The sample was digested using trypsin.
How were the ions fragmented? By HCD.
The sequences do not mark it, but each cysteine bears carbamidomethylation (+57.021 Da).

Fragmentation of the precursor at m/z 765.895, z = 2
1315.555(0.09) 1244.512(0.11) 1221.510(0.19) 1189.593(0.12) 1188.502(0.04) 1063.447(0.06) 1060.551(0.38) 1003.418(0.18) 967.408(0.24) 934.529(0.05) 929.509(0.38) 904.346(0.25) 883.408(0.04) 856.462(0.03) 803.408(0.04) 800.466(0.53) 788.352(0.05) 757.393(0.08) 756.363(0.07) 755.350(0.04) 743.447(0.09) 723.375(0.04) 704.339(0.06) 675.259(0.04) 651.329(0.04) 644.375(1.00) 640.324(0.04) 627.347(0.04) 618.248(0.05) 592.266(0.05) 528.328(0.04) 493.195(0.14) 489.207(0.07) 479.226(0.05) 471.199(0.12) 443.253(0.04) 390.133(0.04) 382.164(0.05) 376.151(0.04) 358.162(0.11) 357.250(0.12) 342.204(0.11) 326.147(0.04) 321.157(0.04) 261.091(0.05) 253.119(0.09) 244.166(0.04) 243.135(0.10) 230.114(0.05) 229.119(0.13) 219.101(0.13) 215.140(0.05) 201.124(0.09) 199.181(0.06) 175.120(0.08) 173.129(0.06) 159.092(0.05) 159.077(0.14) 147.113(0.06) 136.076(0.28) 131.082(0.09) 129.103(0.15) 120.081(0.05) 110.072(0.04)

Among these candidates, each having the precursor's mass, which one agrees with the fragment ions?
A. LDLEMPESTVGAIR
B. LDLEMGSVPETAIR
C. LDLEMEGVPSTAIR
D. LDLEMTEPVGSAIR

C, i.e. LDLEMEGVPSTAIR. Match counts for b and y ions: 6 for A, 6 for B, 10 for C and 6 for D.

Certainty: confident
Annotated peaks: 644.38 (y6); 800.47 (y8); 929.51 (y9); 1060.55 (y10); 229.12 (b2); 1189.59 (y11); 358.16 (DLE internal); 342.20 (b3); 243.14 (LE internal); 201.12 (a2); 743.45 (y7); 175.12 (y1); 757.39 (precursor-NH3++); 489.21 (DLEM internal); 788.35 (b7); 215.14 (LE-CO internal); 261.09 (EM internal); 390.13 (EME internal); 627.35 (y6-NH3)